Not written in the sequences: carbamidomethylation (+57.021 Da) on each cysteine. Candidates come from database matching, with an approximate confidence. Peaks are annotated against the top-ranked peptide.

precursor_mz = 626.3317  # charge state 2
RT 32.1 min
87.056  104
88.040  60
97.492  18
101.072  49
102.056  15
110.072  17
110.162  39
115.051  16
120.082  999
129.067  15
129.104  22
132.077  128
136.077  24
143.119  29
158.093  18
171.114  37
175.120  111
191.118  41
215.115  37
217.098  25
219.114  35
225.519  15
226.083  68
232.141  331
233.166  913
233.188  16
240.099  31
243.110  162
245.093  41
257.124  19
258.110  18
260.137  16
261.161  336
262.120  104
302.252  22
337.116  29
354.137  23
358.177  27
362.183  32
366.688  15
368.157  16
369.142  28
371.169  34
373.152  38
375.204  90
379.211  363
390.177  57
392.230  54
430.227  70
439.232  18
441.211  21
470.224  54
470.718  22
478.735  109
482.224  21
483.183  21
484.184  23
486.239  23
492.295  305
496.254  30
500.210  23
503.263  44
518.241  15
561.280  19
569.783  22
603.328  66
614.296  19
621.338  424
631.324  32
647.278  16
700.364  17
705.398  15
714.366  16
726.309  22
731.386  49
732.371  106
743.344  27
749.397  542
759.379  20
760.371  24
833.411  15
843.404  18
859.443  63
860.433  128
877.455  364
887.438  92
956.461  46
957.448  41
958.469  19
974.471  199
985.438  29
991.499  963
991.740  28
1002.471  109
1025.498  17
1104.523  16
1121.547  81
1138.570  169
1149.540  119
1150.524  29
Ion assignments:
| m/z | ion |
|---|---|
| 175.120 | y1 |
| 232.141 | y2 |
| 379.211 | y3 |
| 492.295 | y4 |
| 621.338 | y5 |
| 749.397 | y6 |
| 877.455 | y7 |
| 439.232 | y7²⁺ |
| 991.499 | y8 |
| 496.254 | y8²⁺ |
| 1138.570 | y9 |
| 569.783 | y9²⁺ |
| 261.161 | b2 |
| 375.204 | b3 |
| 503.263 | b4 |
| 631.324 | b5 |
| 760.371 | b6 |
| 158.093 | y1-NH3 |
| 215.115 | y2-NH3 |
| 362.183 | y3-NH3 |
| 603.328 | y5-H2O |
| 731.386 | y6-H2O |
| 732.371 | y6-NH3 |
| 366.688 | y6-NH3²⁺ |
| 859.443 | y7-H2O |
| 860.433 | y7-NH3 |
| 430.227 | y7-H2O²⁺ |
| 974.471 | y8-NH3 |
| 1121.547 | y9-NH3 |
| 561.280 | y9-NH3²⁺ |
| 358.177 | b3-NH3 |
| 486.239 | b4-NH3 |
| 614.296 | b5-NH3 |
| 743.344 | b6-NH3 |
| 233.166 | a2 |
| 240.099 | int(QE-H2O) |
| 243.110 | int(NQ) |
| 257.124 | int(QQ) |
| 258.110 | int(QE) |
| 262.120 | int(FN) |
| 371.169 | int(NQQ) |
| 390.177 | int(FNQ) |
| 500.210 | int(NQQE) |
| 518.241 | int(FNQQ) |
| 87.056 | imm(N) |
| 101.072 | imm(Q) |
| 102.056 | imm(E) |
| 120.082 | imm(F) |
Top hit: LFNQQELFGR
Probability: 0.99
Modified residues: none | Theoretical neutral mass: 1250.6408 Da | Precursor mass error: +6.4 ppm | Share of listed intensity explained: 81% | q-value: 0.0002 | Protein: Transferrin (TF, F6PKE1) | Position in protein: 579-588 | Precursor neutral mass: 1250.649 Da | Order not fixed by the main ion series: none

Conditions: The sample comes from Equus caballus. The sample: material: airway mucus from bronchoalveolar lavage fluid; extract: Alcian Blue precipitated mucus pellet, FASP tryptic digest. The proteins underwent trypsin digestion. Instrument: Q Exactive HF (fragmentation by HCD).